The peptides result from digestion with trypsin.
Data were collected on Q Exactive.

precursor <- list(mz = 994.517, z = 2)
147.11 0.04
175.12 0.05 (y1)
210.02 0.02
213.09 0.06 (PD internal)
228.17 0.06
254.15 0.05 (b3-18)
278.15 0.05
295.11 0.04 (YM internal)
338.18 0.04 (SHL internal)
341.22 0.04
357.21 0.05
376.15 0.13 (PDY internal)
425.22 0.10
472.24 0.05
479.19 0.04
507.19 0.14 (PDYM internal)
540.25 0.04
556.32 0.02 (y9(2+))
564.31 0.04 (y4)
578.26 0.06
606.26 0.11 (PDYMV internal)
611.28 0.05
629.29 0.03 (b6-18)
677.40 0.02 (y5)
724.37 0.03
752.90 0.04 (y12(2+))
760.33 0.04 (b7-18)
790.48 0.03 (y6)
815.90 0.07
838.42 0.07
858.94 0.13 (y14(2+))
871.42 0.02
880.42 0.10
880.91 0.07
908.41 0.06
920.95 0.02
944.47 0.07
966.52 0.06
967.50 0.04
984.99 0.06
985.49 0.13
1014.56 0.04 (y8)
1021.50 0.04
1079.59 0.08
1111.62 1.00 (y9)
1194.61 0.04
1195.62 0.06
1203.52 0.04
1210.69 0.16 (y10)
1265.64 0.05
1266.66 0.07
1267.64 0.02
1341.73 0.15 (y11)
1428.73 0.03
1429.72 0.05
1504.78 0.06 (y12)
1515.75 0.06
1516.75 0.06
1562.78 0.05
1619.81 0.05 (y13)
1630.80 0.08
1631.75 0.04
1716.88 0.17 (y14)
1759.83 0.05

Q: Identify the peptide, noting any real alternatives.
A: ASLPDYMVPSHLLFLER (prob. 0.99)